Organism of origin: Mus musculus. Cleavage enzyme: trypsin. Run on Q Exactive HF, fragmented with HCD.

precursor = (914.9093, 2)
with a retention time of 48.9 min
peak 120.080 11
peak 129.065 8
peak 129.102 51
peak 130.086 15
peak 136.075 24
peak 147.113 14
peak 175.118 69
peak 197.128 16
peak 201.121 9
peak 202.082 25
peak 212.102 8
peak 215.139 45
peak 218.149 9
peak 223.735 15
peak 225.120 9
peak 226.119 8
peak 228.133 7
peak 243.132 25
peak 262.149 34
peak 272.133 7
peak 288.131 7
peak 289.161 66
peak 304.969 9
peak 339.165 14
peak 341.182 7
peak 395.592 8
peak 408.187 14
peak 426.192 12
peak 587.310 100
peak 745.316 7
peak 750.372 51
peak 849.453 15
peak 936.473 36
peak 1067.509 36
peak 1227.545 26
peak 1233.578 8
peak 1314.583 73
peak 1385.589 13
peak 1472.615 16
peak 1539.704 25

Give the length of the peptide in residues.
16 residues.

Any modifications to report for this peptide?
Yes, namely carbamidomethylation on C7.

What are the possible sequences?
1. EINSASC[Carbamidomethyl]MSVYPVESR (99%)

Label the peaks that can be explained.
175.118 is y1 | 262.149 is y2 | 587.310 is y5 | 750.372 is y6 | 849.453 is y7 | 936.473 is y8 | 1067.509 is y9 | 1227.545 is y10 | 1314.583 is y11 | 243.132 is b2 | 225.120 is b2-H2O | 339.165 is b3-H2O | 426.192 is b4-H2O | 215.139 is a2 | 197.128 is internal-PV | 202.082 is internal-NS | 228.133 is internal-IN | 136.075 is immonium Y

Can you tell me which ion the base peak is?
The peak at m/z 587.310 is y5: the last 5 residues (PVESR), charge 1+.

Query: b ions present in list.
b2.

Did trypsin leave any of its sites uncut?
No.

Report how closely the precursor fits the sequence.
The calculated m/z equals 914.9138; accordingly, the error equals -5.0 ppm.